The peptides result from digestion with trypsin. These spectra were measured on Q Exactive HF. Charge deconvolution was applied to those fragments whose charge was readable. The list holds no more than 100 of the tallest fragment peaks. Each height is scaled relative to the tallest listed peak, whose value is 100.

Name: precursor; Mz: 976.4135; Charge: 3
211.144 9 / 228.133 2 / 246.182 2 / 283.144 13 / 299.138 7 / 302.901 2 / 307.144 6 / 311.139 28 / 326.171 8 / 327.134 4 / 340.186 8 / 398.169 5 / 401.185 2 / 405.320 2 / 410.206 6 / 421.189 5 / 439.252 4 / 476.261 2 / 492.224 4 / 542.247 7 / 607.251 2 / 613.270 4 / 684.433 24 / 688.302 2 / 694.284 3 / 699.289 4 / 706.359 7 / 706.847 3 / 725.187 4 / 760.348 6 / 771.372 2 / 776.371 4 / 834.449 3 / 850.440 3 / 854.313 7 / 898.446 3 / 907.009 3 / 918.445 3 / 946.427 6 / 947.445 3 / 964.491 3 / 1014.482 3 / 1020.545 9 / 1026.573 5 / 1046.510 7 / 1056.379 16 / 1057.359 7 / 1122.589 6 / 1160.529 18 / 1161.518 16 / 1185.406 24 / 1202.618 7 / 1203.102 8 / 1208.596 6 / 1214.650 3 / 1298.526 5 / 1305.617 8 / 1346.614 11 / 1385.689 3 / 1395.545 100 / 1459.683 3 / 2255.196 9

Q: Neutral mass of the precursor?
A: Using (m/z − 1.00728) × 3, the mass is 2926.219 Da.

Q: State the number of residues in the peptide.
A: The peptide is 24 residues long.

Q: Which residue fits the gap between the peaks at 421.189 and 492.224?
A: Gap: 71.035 | Match: alanine (A) | Residue mass: 71.037

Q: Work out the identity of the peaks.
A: 307.144 = y2 +C(+57.02)K, 421.189 = y3 +N, 492.224 = y4 +A, 607.251 = y5 +D, 694.284 = y6 +S, 854.313 = y7 +C(+57.02), 1056.379 = y9 +SD, 1185.406 = y10 +E, 1395.545 = y12 +PL, 760.348 = b7, 946.427 = b8 +W, 1160.529 = b10 +VD, 1346.614 = b11 +W, 211.144 = int(PL), 326.171 = int(PLD), 340.186 = int(PLE), 401.185 = int(WVD), 542.247 = int(PLDSE)

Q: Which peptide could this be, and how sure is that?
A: FPLDSEAWVDWWPLESDC(+57.02)SDANC(+57.02)K
Confidence: 99%